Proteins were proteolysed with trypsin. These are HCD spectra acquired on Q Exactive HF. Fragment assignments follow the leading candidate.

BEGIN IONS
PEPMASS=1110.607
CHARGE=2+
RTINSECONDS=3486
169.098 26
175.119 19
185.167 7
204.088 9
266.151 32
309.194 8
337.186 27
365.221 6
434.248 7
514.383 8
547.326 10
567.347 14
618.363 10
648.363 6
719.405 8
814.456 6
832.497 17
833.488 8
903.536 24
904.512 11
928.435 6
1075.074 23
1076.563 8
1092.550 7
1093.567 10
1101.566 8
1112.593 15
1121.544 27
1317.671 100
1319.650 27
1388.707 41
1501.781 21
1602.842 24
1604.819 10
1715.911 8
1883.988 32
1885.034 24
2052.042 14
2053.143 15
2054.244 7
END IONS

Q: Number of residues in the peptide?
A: Peptide length = 21 residues.

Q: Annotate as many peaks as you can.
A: y11 at 1317.671 | y12 at 1388.707 | y17 at 1883.988 | b3 at 266.151 | b4 at 337.186 | y9 at 1121.544 | b2 at 169.098 | y14 at 1602.842 | b10 at 903.536 | y20^2 at 1075.074 | y13 at 1501.781 | y1 at 175.119 | b9 at 832.497 | b7 at 618.363 | internal-PPAPAL at 547.326 | a4 at 309.194 | b8 at 719.405 | y15 at 1715.911 | b5 at 434.248 | internal-APVP at 365.221

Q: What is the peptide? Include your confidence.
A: APPAPALTLAPVPSQYLC(+57.02)TPR (very strong, 99%)